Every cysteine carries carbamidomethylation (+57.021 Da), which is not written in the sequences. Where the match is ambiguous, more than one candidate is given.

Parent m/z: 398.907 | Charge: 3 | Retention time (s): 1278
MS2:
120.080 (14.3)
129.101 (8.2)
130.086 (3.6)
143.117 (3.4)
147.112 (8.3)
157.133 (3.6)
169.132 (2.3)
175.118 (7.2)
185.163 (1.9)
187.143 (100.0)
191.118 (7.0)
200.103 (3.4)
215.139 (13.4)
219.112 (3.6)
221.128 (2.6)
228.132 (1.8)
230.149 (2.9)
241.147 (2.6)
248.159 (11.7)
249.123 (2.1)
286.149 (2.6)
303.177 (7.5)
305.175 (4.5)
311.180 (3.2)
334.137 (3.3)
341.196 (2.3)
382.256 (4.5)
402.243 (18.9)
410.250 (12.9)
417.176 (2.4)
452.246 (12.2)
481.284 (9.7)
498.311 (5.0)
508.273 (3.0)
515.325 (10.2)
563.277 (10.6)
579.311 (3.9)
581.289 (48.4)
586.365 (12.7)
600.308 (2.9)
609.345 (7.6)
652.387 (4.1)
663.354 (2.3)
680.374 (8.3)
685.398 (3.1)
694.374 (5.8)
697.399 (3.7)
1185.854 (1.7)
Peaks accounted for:
| m/z | ion |
|---|---|
| 175.118 | y1 +R |
| 303.177 | y2 +Q |
| 402.243 | y3 +V |
| 515.325 | y4 +L |
| 586.365 | y5 +A |
| 311.180 | b3 +RPG |
| 410.250 | b4 +V |
| 481.284 | b5 +A |
| 241.147 | b5(2+) |
| 609.345 | b6 +Q |
| 305.175 | b6(2+) |
| 680.374 | b7 +A |
| 286.149 | y2-NH3 |
| 697.399 | y6-NH3 |
| 663.354 | b7-NH3 |
| 382.256 | a4 |
| 652.387 | a7 |
| 228.132 | internal-GVA |
Candidate sequences:
- RPGVAQALVQR (prob. 0.99)
Formula: C51H91N19O14 | Theoretical neutral mass: 1193.6993 Da | Bonds covered: 8 of 10 | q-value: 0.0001 | Protein: AP complex subunit beta (apb-1, Q9N4F3) | Location: 492-502 | Organism: Caenorhabditis elegans | Neutral mass: 1193.699 Da | Order not shown by the fragments: R1-G3

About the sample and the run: Taxonomy: Caenorhabditis elegans. Sample details: material: embryos; treatment: heat stress (26 °C); extract: GFP-Trap immunoprecipitation. Protease for the digest: trypsin. Spectra from Orbitrap Exploris 480, fragmentation method HCD.